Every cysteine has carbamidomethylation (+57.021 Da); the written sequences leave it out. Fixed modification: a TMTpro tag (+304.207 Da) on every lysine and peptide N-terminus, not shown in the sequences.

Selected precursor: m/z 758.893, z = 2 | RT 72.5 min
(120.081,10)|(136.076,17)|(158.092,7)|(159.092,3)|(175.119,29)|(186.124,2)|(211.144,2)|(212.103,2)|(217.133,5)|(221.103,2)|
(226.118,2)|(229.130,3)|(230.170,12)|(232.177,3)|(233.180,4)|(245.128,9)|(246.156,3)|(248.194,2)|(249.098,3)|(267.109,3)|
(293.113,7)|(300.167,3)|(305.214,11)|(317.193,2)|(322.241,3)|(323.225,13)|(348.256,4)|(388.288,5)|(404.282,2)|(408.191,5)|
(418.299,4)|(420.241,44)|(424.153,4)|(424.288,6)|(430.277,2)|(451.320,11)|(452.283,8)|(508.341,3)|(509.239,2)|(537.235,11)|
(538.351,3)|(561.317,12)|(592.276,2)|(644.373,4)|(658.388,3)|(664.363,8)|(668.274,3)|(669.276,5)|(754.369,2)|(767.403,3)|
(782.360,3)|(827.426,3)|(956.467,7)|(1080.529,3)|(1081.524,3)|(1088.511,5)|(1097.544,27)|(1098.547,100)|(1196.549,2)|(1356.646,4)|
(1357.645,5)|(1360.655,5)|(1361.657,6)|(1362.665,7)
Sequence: DPFYEMLAAR, probability 99%
Chemical formula: C63[13C]7H106N14[15N]2O19S | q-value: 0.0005 | Measured neutral mass: 1515.771 Da | Order not fixed by the main ion series: P2-F3
Matched peaks:
(120.081,10) "Imm-F"|(136.076,17) "Imm-Y"|(158.092,7) "y1-NH3"|(159.092,3) "none"|(175.119,29) "y1"|(186.124,2) "none"|(211.144,2) "none"|(212.103,2) "none"|(217.133,5) "none"|(221.103,2) "none"|
(226.118,2) "none"|(229.130,3) "y2-NH3"|(230.170,12) "none"|(232.177,3) "none"|(233.180,4) "none"|(245.128,9) "none"|(246.156,3) "y2"|(248.194,2) "none"|(249.098,3) "none"|(267.109,3) "none"|
(293.113,7) "none"|(300.167,3) "y3-NH3"|(305.214,11) "intact tag"|(317.193,2) "y3"|(322.241,3) "none"|(323.225,13) "none"|(348.256,4) "none"|(388.288,5) "none"|(404.282,2) "none"|(408.191,5) "PFY internal"|
(418.299,4) "none"|(420.241,44) "b1"|(424.153,4) "YEM internal"|(424.288,6) "none"|(430.277,2) "y4"|(451.320,11) "none"|(452.283,8) "none"|(508.341,3) "none"|(509.239,2) "none"|(537.235,11) "PFYE internal"|
(538.351,3) "none"|(561.317,12) "y5"|(592.276,2) "none"|(644.373,4) "none"|(658.388,3) "none"|(664.363,8) "b3"|(668.274,3) "PFYEM internal"|(669.276,5) "none"|(754.369,2) "none"|(767.403,3) "none"|
(782.360,3) "none"|(827.426,3) "b4"|(956.467,7) "b5"|(1080.529,3) "none"|(1081.524,3) "none"|(1088.511,5) "none"|(1097.544,27) "y9"|(1098.547,100) "none"|(1196.549,2) "none"|(1356.646,4) "none"|
(1357.645,5) "none"|(1360.655,5) "none"|(1361.657,6) "none"|(1362.665,7) "none"

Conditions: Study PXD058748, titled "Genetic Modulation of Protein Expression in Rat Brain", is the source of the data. Taxonomy: Rattus norvegicus. Recorded for this sample: material: whole brain. The peptides come from proteins digested with trypsin. Tandem mass spectra were obtained on Orbitrap Fusion by means of HCD fragmentation.